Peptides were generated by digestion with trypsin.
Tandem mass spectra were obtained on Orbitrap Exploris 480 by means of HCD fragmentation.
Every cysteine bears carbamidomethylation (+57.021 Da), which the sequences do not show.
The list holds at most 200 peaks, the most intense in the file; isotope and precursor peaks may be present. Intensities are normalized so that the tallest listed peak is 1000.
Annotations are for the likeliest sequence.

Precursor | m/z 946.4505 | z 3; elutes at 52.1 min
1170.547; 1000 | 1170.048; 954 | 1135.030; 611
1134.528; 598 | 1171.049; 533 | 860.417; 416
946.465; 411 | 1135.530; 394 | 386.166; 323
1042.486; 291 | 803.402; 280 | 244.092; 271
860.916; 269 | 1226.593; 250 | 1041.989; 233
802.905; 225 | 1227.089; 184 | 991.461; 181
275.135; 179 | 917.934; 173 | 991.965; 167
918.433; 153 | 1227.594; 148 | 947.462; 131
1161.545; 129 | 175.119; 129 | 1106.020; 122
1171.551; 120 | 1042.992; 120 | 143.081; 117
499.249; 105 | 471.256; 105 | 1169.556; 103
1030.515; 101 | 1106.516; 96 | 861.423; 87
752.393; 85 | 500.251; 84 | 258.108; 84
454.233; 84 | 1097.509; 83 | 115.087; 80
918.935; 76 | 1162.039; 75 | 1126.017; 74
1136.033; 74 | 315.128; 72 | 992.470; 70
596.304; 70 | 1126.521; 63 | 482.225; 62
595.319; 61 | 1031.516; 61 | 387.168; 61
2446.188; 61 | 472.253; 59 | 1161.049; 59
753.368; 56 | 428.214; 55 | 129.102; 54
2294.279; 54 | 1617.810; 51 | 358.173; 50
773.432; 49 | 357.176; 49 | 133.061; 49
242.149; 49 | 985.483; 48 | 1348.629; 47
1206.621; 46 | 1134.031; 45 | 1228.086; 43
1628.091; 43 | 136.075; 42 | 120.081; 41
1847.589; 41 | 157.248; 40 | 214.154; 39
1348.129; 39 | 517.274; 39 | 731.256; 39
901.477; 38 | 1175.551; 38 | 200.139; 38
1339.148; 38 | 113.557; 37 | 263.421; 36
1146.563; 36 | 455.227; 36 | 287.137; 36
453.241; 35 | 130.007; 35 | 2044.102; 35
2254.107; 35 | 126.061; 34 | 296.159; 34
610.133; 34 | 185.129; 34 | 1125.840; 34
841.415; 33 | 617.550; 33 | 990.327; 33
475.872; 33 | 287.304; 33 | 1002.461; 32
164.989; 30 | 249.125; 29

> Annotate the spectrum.
y1: 175.12
y4: 517.27
y8: 901.48
y9: 1030.52
y13²⁺: 753.37
y14²⁺: 802.91
y15²⁺: 860.42
y16²⁺: 917.93
y17²⁺: 991.46
y18²⁺: 1041.99
y19²⁺: 1106.02
y20²⁺: 1134.53
y21²⁺: 1170.05
y22²⁺: 1226.59
y24²⁺: 1348.13
b2: 143.08
b3: 258.11
b4: 386.17
b5: 499.25
y2-NH3: 287.14
y19-NH3²⁺: 1097.51
y20-NH3²⁺: 1126.02
y21-NH3²⁺: 1161.55
b5-NH3: 482.23
a2: 115.09
a4: 358.17
a5: 471.26
internal IA: 185.13
internal QI-CO: 214.15
internal QI: 242.15
internal DQ: 244.09
internal TF: 249.13
internal ADQ: 315.13
internal DQI: 357.18
internal ADQI: 428.21
immonium F: 120.08
b4+i: 387.17
y14²⁺+i: 803.40
y15²⁺+i: 860.92
y15²⁺+2i: 861.42
y16²⁺+i: 918.43
y16²⁺+2i: 918.94
y17²⁺+i: 991.97
y17²⁺+2i: 992.47
y9+i: 1031.52
y18²⁺+i: 1042.49
y18²⁺+2i: 1042.99
y19²⁺+i: 1106.52
y20-NH3²⁺+i: 1126.52
y20²⁺+i: 1135.03
y20²⁺+2i: 1135.53
y20²⁺+3i: 1136.03
y21-NH3²⁺+i: 1162.04
y21²⁺+i: 1170.55
y21²⁺+2i: 1171.05
y21²⁺+3i: 1171.55
y22²⁺+i: 1227.09
y22²⁺+2i: 1227.59
y22²⁺+3i: 1228.09
y24²⁺+i: 1348.63

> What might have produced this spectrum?
AADQIAGQTFN(+0.98)DVGRFDEEGVVNVER 0.99

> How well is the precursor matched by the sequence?
The error is +1.2 ppm relative to the theoretical m/z of 946.4494.